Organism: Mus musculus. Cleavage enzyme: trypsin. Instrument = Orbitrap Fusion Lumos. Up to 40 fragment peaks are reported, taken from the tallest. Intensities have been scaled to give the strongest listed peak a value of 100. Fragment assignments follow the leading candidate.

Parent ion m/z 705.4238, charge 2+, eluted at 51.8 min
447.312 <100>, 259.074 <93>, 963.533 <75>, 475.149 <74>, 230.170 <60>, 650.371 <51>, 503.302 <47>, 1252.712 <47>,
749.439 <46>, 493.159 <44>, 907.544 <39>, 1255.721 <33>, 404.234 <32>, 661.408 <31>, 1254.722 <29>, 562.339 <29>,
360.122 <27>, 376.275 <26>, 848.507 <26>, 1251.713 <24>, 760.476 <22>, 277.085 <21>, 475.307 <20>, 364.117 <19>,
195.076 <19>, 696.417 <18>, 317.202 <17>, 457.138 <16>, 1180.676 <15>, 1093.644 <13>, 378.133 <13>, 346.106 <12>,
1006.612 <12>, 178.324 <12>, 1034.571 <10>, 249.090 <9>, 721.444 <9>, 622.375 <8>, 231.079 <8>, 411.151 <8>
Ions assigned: 376.275 -> y1 +K[TMT6plex] | 447.312 -> y2 +A | 562.339 -> y3 +D | 661.408 -> y4 +V | 760.476 -> y5 +V | 907.544 -> y6 +F | 1006.612 -> y7 +V | 1093.644 -> y8 +S | 317.202 -> b1 +[TMT6plex]-S | 404.234 -> b2 +S | 503.302 -> b3 +V | 650.371 -> b4 +F | 749.439 -> b5 +V | 848.507 -> b6 +V | 963.533 -> b7 +D | 1034.571 -> b8 +A | 475.307 -> a3 | 622.375 -> a4 | 721.444 -> a5 | 696.417 -> p-H2O^2 | 230.170 -> cleaved tag
Candidate sequences: {"[TMT6plex]-SSVFVVDAK[TMT6plex]": 0.99}
Modifications: a TMT 6/10/11-plex tag on the N-terminus and a TMT 6/10/11-plex tag on K9; Elemental formula: C59[13C]8H110N12[15N]2O18; Calculated mass: 1408.8332 Da; Precursor error: -0.1 ppm; Explained intensity: 57%; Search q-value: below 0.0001; Observed mass: 1408.833 Da; Residues the ladder does not order: none